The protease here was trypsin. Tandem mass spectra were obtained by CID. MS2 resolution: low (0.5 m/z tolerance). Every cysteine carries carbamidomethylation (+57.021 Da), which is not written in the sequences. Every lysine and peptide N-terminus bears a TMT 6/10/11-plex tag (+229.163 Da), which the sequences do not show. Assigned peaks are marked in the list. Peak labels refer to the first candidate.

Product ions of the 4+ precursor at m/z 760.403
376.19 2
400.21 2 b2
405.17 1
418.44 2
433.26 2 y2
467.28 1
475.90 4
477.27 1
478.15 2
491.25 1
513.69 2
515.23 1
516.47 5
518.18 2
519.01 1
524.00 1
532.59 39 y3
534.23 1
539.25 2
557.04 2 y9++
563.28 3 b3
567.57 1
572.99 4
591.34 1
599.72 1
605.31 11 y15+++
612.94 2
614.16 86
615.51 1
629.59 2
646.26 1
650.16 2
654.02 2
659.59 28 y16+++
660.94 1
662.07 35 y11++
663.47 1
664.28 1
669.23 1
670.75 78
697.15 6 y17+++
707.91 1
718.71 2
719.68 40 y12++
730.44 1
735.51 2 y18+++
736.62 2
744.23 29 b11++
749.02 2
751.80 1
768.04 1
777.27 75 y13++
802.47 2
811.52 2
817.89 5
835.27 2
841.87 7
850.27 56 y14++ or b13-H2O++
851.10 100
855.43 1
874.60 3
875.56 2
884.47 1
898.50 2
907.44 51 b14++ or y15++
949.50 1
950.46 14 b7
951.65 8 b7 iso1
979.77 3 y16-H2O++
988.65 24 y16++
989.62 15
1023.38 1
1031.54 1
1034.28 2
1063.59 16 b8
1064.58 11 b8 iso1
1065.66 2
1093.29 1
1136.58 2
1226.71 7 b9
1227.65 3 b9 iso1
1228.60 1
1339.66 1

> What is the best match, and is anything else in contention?
  AVYSNADIYLFDDPLSAVDAHVGK 99%

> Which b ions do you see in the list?
b2, b3, b7, b8, b9 and b11.